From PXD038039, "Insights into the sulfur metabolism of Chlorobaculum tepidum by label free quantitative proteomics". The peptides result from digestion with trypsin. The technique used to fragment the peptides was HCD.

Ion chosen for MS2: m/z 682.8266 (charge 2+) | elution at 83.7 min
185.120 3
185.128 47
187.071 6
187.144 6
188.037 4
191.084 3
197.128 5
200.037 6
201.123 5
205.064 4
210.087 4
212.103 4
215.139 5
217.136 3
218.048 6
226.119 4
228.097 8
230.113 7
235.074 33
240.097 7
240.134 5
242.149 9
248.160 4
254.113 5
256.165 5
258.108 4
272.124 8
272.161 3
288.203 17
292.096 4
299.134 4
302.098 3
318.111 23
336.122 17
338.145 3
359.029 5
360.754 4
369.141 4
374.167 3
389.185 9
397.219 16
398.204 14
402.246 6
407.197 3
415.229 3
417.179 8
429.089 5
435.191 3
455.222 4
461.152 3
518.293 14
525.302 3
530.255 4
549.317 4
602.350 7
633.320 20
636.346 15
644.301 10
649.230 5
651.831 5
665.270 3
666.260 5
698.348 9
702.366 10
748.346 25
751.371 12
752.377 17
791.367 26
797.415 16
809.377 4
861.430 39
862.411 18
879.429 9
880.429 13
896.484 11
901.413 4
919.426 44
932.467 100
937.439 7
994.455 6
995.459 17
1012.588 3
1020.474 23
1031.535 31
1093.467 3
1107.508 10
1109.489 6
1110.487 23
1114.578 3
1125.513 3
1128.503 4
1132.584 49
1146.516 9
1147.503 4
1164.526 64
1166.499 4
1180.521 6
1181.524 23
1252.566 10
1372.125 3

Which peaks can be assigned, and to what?
288.203 → y2
402.246 → y3
549.317 → y4
636.346 → y5
751.371 → y6
879.429 → y7
994.455 → y8
1109.489 → y9
1180.521 → y10
185.128 → b2
256.165 → b3
862.411 → y7-NH3

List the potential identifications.
LAADDQDSFNIR
Conf.: 0.99
Alternatives: -

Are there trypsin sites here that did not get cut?
There are none.

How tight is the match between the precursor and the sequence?
The calculated value is m/z 682.8257, and the resulting error is +1.3 ppm.

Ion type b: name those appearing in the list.
b2 and b3.

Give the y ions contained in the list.
y2, y3, y4, y5, y6, y7, y8, y9 and y10.